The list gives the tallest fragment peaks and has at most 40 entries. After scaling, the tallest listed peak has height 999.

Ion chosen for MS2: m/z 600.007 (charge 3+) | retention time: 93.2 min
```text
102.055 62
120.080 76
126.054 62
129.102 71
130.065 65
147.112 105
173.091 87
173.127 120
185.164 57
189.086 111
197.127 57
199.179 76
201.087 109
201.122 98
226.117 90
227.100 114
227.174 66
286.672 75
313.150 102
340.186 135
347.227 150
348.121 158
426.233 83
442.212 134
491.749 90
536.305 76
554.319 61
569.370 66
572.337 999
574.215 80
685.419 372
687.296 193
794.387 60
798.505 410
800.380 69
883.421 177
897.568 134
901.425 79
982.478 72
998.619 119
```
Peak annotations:
- y1+ +K, 147.11
- y3+ +SL, 347.23
- y5+ +PQ, 572.34
- y5++, 286.67
- y6+ +L, 685.42
- y7+ +I, 798.51
- y8+ +V, 897.57
- y9+ +T, 998.62
- b2+ +AE, 201.09
- b3+ +M[+15.9949], 348.12
- b5+ +PE, 574.22
- b6+ +L, 687.30
- b7+ +L, 800.38
- b8+ +T, 901.43
- y1-H2O+, 129.10
- b8-H2O+, 883.42
- b9-H2O+, 982.48
- a2+, 173.09
- internal TV-CO, 173.13
- internal LL-CO, 199.18
- internal TV, 201.12
- internal PQ, 226.12
- internal PE, 227.10
- internal LL, 227.17
- internal PQS, 313.15
- internal PEL, 340.19
- internal LPQS, 426.23
- internal PELLT, 554.32
- immonium E, 102.06
Match: AEM[+15.9949]PELLTVILPQSLK
Est. probability: 99%
Lower-ranked matches: none in contention
PTMs: oxidation on M3; Calculated mass: 1796.9958 Da; Intensity explained: 84%; Bond coverage: 11 of 15; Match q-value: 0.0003; Order taken from the database: A1-E2, P4-E5, P12-Q13, S14-L15

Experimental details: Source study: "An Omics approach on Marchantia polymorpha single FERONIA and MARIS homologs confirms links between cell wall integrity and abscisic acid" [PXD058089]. Material from Marchantia polymorpha was analysed. Conditions of this sample: run type: fraction series; material: thallus with rhizoids; pooled conditions: Tak-1, Tak-2, Mpfer-1, Mpmri-1; extract: strong cation exchange fractionation; fraction: SCX fraction 5. The peptides result from digestion with trypsin. These are HCD spectra acquired on Q Exactive Plus.